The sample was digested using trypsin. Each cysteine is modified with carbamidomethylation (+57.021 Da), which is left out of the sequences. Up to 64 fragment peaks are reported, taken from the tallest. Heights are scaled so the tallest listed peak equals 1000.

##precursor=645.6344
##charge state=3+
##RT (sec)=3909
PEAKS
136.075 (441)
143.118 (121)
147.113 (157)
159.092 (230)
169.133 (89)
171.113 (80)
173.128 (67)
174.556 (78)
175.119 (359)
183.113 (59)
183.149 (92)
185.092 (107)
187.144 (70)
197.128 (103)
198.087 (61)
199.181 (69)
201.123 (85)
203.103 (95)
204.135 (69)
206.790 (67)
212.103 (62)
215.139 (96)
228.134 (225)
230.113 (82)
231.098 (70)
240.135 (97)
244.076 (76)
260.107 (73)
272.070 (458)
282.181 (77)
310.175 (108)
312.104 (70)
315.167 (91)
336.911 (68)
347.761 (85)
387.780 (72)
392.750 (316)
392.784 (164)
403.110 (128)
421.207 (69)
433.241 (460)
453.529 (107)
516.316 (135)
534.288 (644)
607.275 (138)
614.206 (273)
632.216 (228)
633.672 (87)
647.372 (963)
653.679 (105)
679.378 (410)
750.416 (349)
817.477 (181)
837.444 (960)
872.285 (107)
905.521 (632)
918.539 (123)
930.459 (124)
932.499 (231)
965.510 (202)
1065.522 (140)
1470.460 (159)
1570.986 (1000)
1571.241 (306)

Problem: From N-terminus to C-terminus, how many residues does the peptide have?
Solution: Residues: 17.

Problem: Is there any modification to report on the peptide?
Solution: Yes, specifically cyclisation to pyroglutamate on the N-terminus.

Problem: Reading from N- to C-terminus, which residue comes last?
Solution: Lysine (K).

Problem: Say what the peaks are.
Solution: 147.11 [y1 +K], 204.14 [y2 +G], 433.24 [y4 +TQ], 534.29 [y5 +T], 647.37 [y6 +L], 817.48 [y8 +GI], 932.50 [y9 +D], 272.07 [b2 +(-17.03)-QC], 403.11 [b3 +M], 632.22 [b5 +QT], 315.17 [y3-NH3], 614.21 [b5-H2O], 872.29 [b7-H2O], 244.08 [a2]

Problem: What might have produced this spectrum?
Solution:
#1 (-17.03)-QCMQTEEIDGILTTQGK - 0.99
Probable co-eluting peptide: QVVQSAYDIIR [z=2] - 175.12 [y1], 228.13 [b2], 516.32 [y4], 679.38 [y5], 750.42 [y6], 837.44 [y7], 965.51 [y8]